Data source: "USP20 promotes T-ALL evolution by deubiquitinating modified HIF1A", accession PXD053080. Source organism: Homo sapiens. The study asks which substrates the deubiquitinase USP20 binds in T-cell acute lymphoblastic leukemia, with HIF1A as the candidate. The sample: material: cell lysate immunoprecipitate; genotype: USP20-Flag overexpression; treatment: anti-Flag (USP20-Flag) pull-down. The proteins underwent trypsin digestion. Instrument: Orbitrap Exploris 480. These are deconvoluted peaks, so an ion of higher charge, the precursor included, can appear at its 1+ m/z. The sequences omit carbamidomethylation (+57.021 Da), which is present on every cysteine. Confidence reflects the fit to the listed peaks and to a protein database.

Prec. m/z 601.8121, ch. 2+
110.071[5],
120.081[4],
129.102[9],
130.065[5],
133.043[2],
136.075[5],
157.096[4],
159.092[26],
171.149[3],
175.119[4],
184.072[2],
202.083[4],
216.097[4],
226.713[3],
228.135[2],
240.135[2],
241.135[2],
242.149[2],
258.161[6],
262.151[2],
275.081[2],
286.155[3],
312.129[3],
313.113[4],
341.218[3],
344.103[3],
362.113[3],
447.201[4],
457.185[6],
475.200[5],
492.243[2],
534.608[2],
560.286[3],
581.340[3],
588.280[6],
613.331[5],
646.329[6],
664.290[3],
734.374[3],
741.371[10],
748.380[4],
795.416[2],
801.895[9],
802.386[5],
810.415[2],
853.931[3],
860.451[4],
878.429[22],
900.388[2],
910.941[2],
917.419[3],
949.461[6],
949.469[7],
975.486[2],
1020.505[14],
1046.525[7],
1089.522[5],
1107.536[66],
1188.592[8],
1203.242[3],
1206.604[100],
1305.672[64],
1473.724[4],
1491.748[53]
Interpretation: GVADLTWVGER, 45%
Neutral mass: 1201.610 Da
Interpreted peaks: W immonium = 159.09, a2 = 129.10, y9 = 1046.53, y5 = 646.33, y7 = 860.45, y1 = 175.12, b2 = 157.10, y2-H2O = 286.16, y8 = 975.49, b3 = 228.14